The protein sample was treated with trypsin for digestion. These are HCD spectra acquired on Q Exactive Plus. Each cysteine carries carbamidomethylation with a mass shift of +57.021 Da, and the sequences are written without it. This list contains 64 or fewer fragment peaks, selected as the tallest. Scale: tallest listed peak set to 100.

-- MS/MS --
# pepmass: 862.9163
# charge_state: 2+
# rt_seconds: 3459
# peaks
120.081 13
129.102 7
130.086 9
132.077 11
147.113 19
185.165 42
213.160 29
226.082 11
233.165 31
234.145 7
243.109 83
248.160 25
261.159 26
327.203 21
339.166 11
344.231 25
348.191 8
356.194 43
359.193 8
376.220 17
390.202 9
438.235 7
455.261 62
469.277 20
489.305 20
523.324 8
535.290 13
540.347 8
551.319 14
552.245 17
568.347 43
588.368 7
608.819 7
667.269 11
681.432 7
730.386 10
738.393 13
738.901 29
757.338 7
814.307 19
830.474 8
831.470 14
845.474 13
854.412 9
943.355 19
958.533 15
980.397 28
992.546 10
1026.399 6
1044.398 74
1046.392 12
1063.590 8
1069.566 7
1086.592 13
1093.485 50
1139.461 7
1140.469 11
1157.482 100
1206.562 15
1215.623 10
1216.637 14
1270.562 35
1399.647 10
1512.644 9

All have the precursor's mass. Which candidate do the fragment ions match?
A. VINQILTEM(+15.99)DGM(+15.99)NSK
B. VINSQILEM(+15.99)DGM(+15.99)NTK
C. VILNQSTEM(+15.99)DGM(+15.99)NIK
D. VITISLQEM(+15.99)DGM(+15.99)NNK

VINQILTEM(+15.99)DGM(+15.99)NSK (A).

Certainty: 0.99
Ion assignments: 129.10: y1-H2O, 130.09: y1-NH3, 147.11: y1, 185.17: a2, 213.16: b2, 234.15: y2, 243.11: internal-NQ, 327.20: b3, 348.19: y3, 356.19: internal-INQ, 438.24: b4-NH3, 455.26: b4, 469.28: internal-INQI, 540.35: a5, 551.32: b5-NH3, 552.25: y5, 568.35: b5, 667.27: y6, 681.43: b6, 814.31: y7, 943.36: y8, 980.40: y9-CH4SO, 1044.40: y9, 1093.49: y10-CH4SO, 1139.46: y10-H2O, 1157.48: y10, 1206.56: y11-CH4SO, 1270.56: y11